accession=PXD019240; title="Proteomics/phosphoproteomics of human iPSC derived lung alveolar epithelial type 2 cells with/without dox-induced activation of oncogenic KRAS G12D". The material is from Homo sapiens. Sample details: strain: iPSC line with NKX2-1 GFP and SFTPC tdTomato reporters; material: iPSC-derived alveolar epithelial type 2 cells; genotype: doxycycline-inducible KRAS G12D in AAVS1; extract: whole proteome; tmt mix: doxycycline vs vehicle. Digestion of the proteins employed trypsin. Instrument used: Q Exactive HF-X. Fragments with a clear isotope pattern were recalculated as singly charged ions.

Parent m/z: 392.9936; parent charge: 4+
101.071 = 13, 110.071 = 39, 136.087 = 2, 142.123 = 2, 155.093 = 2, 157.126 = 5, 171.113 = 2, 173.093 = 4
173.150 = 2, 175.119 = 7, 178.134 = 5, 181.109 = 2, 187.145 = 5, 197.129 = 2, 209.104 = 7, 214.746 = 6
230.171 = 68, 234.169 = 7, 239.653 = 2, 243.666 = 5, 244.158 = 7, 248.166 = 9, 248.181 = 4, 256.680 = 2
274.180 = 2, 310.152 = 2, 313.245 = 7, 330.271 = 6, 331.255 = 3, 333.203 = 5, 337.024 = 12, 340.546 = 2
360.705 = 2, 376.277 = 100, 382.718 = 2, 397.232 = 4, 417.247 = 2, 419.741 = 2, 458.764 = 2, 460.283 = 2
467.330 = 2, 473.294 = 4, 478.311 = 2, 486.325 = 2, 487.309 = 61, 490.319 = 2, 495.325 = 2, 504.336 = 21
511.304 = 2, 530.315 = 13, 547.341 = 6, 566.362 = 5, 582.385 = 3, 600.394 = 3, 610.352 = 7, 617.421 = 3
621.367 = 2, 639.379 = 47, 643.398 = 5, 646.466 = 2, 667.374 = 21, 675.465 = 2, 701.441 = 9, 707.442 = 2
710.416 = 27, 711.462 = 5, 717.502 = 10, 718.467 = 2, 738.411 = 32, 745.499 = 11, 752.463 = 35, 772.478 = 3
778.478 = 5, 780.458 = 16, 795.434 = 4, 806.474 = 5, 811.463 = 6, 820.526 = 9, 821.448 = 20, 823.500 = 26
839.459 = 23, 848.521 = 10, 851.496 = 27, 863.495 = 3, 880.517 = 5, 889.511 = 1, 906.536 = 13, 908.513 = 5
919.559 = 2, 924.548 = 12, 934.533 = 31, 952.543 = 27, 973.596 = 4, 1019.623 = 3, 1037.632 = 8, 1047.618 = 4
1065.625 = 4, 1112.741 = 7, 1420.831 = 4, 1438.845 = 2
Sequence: LGDK(tmt)HATLQK(tmt)
Probability: 99%
Also possible: -
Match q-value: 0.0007
Protein: Transcription intermediary factor 1-beta (TRIM28, Q13263)
Position in protein: 263-272
Order not shown by the fragments: L1-G2, D3-K4
Fragment matches: 101.071 = imm(Q), 110.071 = imm(H), 171.113 = b2, 230.171 = whole tag, 244.158 = y2-NH3^2+, 310.152 = internal-HAT, 376.277 = y1, 417.247 = b6-H2O^2+, 486.325 = y2-H2O, 487.309 = y2-NH3, 504.336 = y2, 530.315 = internal-GDK(tmt), 566.362 = internal-K(tmt)HA, 600.394 = y3-NH3, 610.352 = internal-DK(tmt)H, 617.421 = y3, 643.398 = b4, 667.374 = internal-GDK(tmt)H, 701.441 = y4-NH3, 718.467 = y4, 752.463 = a5, 772.478 = y5-NH3, 780.458 = b5, 823.500 = a6, 851.496 = b6, 924.548 = a7, 934.533 = b7-H2O, 952.543 = b7, 1037.632 = a8, 1047.618 = b8-H2O, 1065.625 = b8, 1438.845 = y9-NH3